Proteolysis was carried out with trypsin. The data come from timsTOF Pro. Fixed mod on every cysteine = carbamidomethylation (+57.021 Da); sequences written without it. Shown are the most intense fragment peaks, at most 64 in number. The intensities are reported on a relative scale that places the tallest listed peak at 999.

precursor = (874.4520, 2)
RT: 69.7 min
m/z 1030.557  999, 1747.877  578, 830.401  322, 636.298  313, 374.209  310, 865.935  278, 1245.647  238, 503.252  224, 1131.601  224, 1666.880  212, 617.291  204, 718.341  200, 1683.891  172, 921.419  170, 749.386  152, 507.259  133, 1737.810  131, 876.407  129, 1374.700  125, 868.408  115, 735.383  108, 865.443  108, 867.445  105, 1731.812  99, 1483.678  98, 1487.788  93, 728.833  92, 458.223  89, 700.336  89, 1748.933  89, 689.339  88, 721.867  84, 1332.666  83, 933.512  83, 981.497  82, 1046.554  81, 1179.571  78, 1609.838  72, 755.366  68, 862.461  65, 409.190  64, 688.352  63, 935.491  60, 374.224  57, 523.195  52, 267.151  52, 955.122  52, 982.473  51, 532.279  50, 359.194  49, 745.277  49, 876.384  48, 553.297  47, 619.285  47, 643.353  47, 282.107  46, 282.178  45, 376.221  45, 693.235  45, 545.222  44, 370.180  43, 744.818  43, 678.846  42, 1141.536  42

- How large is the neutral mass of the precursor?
  1746.889 Da. Working: subtract the proton mass 1.00728 from the m/z, then multiply by 2.

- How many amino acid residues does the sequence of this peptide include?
  15 residues in total.

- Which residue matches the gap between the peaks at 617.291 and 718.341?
  The residue mass of threonine (T) is 101.048, which matches the gap of 101.050.

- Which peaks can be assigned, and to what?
  376.221 [y3]; 507.259 [y4]; 636.298 [y5]; 749.386 [y6]; 862.461 [y7]; 933.512 [y8]; 1030.557 [y9]; 1131.601 [y10]; 1245.647 [y11]; 1374.700 [y12]; 1487.788 [y13]; 374.209 [b3]; 503.252 [b4]; 617.291 [b5]; 718.341 [b6]; 359.194 [y3-NH3]; 619.285 [y5-NH3]; 678.846 [y12-H2O^2]; 735.383 [y13-H2O^2]; 553.297 [b5-CH4SO]; 700.336 [b6-H2O]; 868.408 [b8-H2O]; 981.497 [b9-H2O]; 982.473 [b9-NH3]; 865.443 [p-H2O^2]; 865.935 [p-NH3^2]; 282.178 [internal-PAL]; 458.223 [internal-LENT]

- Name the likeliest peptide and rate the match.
  M[Oxidation]LLENTPALIEMQTK (0.99)